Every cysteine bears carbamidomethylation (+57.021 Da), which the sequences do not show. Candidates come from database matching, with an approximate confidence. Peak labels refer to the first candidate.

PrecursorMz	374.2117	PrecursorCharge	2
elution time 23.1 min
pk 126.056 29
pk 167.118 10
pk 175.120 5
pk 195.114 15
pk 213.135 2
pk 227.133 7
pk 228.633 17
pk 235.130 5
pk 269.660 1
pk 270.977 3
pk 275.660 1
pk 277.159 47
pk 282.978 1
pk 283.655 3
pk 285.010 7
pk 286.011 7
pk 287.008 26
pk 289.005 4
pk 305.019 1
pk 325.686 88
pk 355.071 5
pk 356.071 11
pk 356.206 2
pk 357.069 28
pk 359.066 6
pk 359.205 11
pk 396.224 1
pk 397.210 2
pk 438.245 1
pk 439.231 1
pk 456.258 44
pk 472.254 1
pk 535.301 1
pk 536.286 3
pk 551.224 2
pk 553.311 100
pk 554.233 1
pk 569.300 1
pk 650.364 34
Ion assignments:
y5 553.311
y6(2+) 325.686
y5(2+) 277.159
y4 456.258
y6 650.364
y4(2+) 228.633
b2 195.114
y3 359.205
a2 167.118
y1 175.120
y5-17 536.286
y4-17 439.231
y4-18 438.245
y5-18 535.301
Sequence: PPPPPSR
Match probability: 99%
Formula: C34H54N10O9; Precursor mass error: +1.8 ppm; Backbone bonds with an ion: 5 of 6; Order taken from the database: P5-S6

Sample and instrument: This one is from Homo sapiens. Precursors were fragmented using HCD.